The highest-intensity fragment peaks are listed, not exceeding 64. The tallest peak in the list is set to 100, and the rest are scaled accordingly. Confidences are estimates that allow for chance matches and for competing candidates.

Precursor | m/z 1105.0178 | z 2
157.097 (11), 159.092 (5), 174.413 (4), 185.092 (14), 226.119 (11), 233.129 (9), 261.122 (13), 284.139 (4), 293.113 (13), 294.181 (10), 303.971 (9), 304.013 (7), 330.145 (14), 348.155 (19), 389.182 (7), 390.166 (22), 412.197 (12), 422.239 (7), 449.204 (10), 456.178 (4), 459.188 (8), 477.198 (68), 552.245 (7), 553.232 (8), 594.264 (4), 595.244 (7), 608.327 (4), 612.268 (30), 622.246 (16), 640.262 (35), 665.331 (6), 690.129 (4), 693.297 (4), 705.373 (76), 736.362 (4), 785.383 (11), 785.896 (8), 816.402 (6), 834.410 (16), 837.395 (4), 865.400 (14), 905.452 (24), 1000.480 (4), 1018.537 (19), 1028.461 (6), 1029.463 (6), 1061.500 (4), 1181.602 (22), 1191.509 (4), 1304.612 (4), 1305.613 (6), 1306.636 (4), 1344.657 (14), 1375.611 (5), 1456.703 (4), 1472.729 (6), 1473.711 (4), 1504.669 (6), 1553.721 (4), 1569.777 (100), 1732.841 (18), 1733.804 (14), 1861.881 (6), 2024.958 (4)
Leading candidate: SPYEYPQYYLAEPWQFK
Match confidence: near certain, 99%
Other possibilities: -
Precursor mass error: +0.3 ppm
Intensity explained: 86%
Bonds covered: 15 of 16
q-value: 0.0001
Precursor neutral mass: 2208.021 Da
Peak identities:
  294.181 y2 +FK
  422.239 y3 +Q
  608.327 y4 +W
  705.373 y5 +P
  834.410 y6 +E
  905.452 y7 +A
  1018.537 y8 +L
  1181.602 y9 +Y
  1344.657 y10 +Y
  1472.729 y11 +Q
  1569.777 y12 +P
  785.383 y12²⁺
  1732.841 y13 +Y
  1861.881 y14 +E
  2024.958 y15 +Y
  1061.500 y16²⁺ +P
  185.092 b2 +SP
  348.155 b3 +Y
  477.198 b4 +E
  640.262 b5 +Y
  1191.509 b9
  1375.611 b11 +LA
  1504.669 b12 +E
  816.402 y6-H2O
  330.145 b3-H2O
  459.188 b4-H2O
  622.246 b5-H2O
  157.097 a2
  449.204 a4
  612.268 a5
  226.119 internal-PQ
  233.129 internal-PY-CO
  261.122 internal-PY
  284.139 internal-PW
  293.113 internal-YE
  389.182 internal-YPQ
  390.166 internal-PYE
  412.197 internal-PWQ
  456.178 internal-YEY
  552.245 internal-YPQY
  553.232 internal-PYEY
  665.331 internal-PQYYL
  736.362 internal-PQYYLA
  159.092 imm W

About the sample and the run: The biological source of the sample is Danio rerio. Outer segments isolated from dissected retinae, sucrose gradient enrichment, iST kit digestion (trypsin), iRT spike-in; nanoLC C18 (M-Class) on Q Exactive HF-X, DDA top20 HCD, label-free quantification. Protease used: trypsin. Fragmentation was done with HCD.